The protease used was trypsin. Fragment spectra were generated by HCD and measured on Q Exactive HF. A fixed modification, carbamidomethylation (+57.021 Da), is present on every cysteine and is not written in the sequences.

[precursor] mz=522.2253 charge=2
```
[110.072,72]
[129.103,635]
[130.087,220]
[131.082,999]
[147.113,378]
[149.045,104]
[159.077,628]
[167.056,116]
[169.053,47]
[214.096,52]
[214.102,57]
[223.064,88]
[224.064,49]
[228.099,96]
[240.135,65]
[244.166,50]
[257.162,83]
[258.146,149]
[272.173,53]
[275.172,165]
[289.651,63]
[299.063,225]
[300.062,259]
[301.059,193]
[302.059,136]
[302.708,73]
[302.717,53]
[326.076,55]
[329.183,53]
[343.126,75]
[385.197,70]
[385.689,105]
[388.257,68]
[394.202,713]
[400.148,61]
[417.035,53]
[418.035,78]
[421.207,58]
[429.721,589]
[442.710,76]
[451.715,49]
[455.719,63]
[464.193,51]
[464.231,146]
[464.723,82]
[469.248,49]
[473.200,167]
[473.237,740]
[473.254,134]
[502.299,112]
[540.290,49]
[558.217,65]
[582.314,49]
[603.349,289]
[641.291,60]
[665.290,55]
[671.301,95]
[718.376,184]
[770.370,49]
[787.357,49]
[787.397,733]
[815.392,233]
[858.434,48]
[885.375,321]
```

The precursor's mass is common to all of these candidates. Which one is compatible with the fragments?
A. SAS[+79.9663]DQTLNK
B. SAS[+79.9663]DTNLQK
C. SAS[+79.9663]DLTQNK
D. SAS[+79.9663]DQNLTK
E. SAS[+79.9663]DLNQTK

It is B, SAS[+79.9663]DTNLQK. Matching the b and y ions to the spectrum gives 6 for A, 9 for B, 6 for C, 6 for D and 6 for E.

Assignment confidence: confident, 99%
Matched peaks: y1 +K = 147.113; y2 +Q = 275.172; y3 +L = 388.257; y4 +N = 502.299; y5 +T = 603.349; y6 +D = 718.376; y7 +S[+79.9663] = 885.375; b2 +SA = 159.077; b3 +S[+79.9663] = 326.076; y1-H2O = 129.103; y1-NH3 = 130.087; y2-H2O = 257.162; y2-NH3 = 258.146; y7-H3PO4 = 787.397; y7-H3PO4^2+ = 394.202; y8-H3PO4 = 858.434; y8-H3PO4^2+ = 429.721; b3-H3PO4 = 228.099; b4-H3PO4 = 343.126; b6-H3PO4 = 558.217; b7-H3PO4 = 671.301; a2 = 131.082; p-H3PO4^2+ = 473.237; internal TNL = 329.183